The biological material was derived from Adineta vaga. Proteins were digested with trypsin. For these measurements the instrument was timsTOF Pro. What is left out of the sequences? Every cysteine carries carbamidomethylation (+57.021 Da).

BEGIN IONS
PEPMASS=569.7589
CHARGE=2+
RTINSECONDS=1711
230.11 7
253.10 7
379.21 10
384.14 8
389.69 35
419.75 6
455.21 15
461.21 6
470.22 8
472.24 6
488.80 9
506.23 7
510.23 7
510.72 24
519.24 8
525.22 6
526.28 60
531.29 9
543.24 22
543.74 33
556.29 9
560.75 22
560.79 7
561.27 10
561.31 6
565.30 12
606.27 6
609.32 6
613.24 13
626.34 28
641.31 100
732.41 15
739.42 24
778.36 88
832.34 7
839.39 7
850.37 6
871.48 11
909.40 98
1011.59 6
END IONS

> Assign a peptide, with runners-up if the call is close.
TQMHDFGFR 99%

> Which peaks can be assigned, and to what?
b2 at 230.11; HD internal at 253.10; y3 at 379.21; MHD internal at 384.14; y6++ at 389.69; y7++ at 455.21; y8-H2O++ at 510.23; y8-NH3++ at 510.72; y8++ at 519.24; y4 at 526.28; precursor-H2O++ at 560.75; b5 at 613.24; y5 at 641.31; y6 at 778.36; y7 at 909.40